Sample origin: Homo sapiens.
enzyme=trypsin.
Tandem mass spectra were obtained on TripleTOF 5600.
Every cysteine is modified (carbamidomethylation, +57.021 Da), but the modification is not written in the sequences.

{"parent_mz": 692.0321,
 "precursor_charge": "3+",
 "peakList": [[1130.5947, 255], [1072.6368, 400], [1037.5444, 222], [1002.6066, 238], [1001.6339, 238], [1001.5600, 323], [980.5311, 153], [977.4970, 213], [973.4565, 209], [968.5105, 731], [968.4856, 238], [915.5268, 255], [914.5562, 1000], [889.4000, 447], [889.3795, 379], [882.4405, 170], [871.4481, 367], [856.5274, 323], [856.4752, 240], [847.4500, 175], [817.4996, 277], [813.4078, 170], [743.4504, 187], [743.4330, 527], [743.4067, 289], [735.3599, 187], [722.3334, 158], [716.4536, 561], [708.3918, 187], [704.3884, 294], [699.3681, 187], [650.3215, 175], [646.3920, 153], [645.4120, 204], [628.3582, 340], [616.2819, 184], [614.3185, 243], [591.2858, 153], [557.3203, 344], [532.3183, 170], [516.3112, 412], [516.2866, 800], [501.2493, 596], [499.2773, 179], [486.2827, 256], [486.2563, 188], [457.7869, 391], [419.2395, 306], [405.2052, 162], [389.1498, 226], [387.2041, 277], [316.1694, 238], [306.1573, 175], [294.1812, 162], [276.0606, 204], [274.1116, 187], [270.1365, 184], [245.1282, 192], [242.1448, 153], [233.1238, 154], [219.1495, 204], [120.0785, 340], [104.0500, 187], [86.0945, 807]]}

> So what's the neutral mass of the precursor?
2073.074 Da, the result of (m/z minus 1.00728) times 3.

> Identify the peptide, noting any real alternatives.
ICVQLCDLASPTALLIMR, 99%

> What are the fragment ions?
* 86.0945 = Imm-L/I
* 104.0500 = Imm-M
* 306.1573 = y2
* 389.1498 = internal LCD
* 419.2395 = y3
* 457.7869 = y8++
* 501.2493 = b4
* 532.3183 = y4
* 645.4120 = y5
* 716.4536 = y6
* 817.4996 = y7
* 889.4000 = b7
* 914.5562 = y8
* 1037.5444 = p++
* 1072.6368 = y10

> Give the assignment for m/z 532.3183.
m/z 532.3183 is due to y4, that is, the last 4 residues (LIMR), charge 1+.

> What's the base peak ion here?
m/z 914.5562 is identified as y8, representing the last 8 residues (PTALLIMR), charge 1+.

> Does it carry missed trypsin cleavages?
There are none.